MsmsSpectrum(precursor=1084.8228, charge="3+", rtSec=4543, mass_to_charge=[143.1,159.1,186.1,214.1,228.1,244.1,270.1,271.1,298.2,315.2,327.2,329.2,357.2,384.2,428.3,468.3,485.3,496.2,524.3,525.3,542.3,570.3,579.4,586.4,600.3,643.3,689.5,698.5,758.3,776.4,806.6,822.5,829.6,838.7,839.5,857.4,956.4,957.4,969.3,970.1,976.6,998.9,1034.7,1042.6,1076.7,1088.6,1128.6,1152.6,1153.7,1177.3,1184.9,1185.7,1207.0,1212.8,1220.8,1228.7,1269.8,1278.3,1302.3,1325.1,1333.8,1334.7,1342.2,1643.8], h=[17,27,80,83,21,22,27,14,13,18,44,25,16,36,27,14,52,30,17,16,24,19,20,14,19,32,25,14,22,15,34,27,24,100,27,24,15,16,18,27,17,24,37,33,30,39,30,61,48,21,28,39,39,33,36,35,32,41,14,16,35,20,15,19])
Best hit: NVLGWQDANSTEFDPTTSHPVVVDM(ox)PEHN
Confidence: 0.99
Other possibilities: none
PTMs: oxidation on M25; Monoisotopic mass: 3251.4466 Da; Precursor error: -0.0 ppm; Matched intensity: 45%; Source protein: CTP synthase 1 (CTPS1, P17812); Residues: 412-440; Specificity: one end was not made by the enzyme; Order taken from the database: N1-V2, N9-E12, F13-D14, P15-H19, P20-V21, P26-E27, H28-N29
What each peak is: 159.1: imm. W, 186.1: a2+, 214.1: b2+, 270.1: y2+, 327.2: b3+, 384.2: b4+, 496.2: y4+, 542.3: a5+, 570.3: b5+, 643.3: y5+, 698.5: b6+, 758.3: y6+, 838.7: y15++, 857.4: y7+, 956.4: y8+, 957.4: y25+++, 969.3: y17++, 1152.6: y10+, 1153.7: y10+ isotope, 1184.9: y21++, 1220.8: y22++, 1278.3: y23++, 1342.2: y24++

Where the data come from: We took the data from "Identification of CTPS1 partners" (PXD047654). The biological source of the sample is Homo sapiens. Sample conditions: strain: HEK293T; material: cells; extract: GFP-Trap immunoprecipitate, on-bead tryptic digest. Digest: trypsin. Run on Orbitrap Fusion, fragmented with HCD. Fragments were measured at unit resolution, so match them within 0.5 m/z.